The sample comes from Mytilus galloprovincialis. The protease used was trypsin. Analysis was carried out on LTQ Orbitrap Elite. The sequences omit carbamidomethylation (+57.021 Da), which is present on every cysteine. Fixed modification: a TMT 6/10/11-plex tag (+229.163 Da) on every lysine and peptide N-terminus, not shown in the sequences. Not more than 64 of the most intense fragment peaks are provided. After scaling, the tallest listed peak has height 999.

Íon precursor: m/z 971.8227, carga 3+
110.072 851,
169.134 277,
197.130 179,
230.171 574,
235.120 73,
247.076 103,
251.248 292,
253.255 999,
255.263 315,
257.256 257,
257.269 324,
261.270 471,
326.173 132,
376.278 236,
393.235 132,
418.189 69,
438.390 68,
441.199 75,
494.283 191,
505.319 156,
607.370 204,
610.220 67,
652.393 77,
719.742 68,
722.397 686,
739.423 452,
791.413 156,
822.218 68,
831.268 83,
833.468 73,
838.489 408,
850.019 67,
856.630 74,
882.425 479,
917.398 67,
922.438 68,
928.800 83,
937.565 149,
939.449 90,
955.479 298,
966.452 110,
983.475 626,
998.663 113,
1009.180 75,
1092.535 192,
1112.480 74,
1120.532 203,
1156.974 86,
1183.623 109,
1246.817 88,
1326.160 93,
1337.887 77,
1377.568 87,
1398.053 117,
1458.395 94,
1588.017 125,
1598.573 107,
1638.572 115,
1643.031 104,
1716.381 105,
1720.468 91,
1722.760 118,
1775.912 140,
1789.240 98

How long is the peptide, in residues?
21 amino acid residues.

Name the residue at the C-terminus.
That is lysine (K).

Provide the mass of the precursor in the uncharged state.
First m/z − 1.00728, then × 3: 2912.446 Da.

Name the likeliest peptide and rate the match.
* YTIDCTHPVEDGIMDVVSFEK: 0.99

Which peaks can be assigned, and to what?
[(110.07, "imm. H"), (169.13, "int PV-CO"), (197.13, "int PV"), (230.17, "cleaved tag"), (235.12, "int HP"), (247.08, "int MD"), (326.17, "int PVE"), (376.28, "y1"), (393.24, "b1"), (441.20, "int PVED"), (494.28, "b2"), (505.32, "y2"), (607.37, "b3"), (652.39, "y3"), (722.40, "b4"), (739.42, "y4"), (838.49, "y5"), (882.43, "b5"), (922.44, "b14-H2O++"), (937.57, "y6"), (955.48, "a6"), (983.48, "b6"), (1092.54, "a7"), (1120.53, "b7"), (1183.62, "y8"), (1775.91, "y14-H2O")]